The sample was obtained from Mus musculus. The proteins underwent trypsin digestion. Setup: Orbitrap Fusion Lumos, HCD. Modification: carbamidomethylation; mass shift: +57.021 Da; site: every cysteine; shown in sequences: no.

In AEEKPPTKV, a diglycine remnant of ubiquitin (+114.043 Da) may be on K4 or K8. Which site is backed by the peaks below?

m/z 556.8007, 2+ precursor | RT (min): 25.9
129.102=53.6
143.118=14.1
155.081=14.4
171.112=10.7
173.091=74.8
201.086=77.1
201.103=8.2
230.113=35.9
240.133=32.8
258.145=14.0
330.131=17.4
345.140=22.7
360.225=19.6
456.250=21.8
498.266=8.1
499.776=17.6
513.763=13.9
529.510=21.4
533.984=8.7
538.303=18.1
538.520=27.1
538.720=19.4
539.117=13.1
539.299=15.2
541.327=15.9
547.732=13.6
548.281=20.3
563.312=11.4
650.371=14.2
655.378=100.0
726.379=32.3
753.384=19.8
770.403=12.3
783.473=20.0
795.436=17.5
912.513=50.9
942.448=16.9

The site that agrees with y2 at 360.225, y5 at 655.378 and b7 at 753.384 is K8 and not K4. K8 is the site: AEEKPPTK[GG]V.

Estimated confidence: confident, 99%
Ions assigned: 173.091 (a2) | 201.086 (b2) | 240.133 (internal-EK-18) | 258.145 (internal-EK) | 330.131 (b3) | 360.225 (y2) | 498.266 (b8^2) | 538.303 (internal-PPTK[GG]) | 548.281 (prec-17^2) | 655.378 (y5) | 753.384 (b7) | 783.473 (y6) | 912.513 (y7)